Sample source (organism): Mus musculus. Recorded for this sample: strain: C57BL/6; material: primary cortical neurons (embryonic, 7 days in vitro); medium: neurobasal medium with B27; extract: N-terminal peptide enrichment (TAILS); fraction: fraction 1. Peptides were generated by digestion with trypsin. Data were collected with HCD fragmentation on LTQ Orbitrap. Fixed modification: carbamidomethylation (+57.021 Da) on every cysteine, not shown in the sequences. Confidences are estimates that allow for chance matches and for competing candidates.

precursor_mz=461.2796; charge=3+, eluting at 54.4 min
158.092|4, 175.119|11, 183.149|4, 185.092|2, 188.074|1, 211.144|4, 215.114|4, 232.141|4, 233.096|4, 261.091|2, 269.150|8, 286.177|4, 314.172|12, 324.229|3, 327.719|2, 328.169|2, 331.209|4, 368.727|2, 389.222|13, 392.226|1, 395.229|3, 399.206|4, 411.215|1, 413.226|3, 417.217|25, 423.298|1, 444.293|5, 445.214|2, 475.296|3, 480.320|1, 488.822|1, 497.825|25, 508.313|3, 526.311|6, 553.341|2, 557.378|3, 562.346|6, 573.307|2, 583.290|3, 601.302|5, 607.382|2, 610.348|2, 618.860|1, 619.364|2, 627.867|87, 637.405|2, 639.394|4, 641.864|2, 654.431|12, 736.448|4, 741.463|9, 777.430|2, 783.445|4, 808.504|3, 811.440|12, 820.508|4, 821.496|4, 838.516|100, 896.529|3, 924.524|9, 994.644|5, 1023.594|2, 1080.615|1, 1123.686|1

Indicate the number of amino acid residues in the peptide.
The peptide is 12 residues long.

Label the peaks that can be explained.
y(1) 175.119
y(2) 232.141
y(3) 331.209
y(4) 444.293
y(5) 557.378
y(6) 654.431
y(6)(2+) 327.719
y(7) 741.463
y(8) 838.516
y(9) 994.644
y(9)(2+) 497.825
y(10) 1123.686
y(10)(2+) 562.346
y(11)(2+) 627.867
b(9)(2+) 526.311
y(1)-NH3 158.092
y(2)-NH3 215.114
y(6)-NH3 637.405
y(8)-H2O 820.508
y(8)-NH3 821.496
y(9)-H2O(2+) 488.822
y(10)-H2O(2+) 553.341
y(11)-H2O(2+) 618.860
internal-PL-CO 183.149
internal-PS 185.092
internal-PL 211.144
internal-ME-CO 233.096
internal-ME 261.091
internal-EK[Dimethyl] 286.177
internal-PLL 324.229
internal-PSPL 395.229
internal-MEK[Dimethyl]-H2O 399.206
internal-MEK[Dimethyl] 417.217
internal-PLLV 423.298
internal-PLLVG 480.320
internal-PSPLL 508.313
internal-PSPLLV 607.382
y(11)-H2O(2+) iso1 619.364

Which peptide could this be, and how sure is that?
[Dimethyl]-VMEK[Dimethyl]PSPLLVGR
Probability: 90%

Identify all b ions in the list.
b9.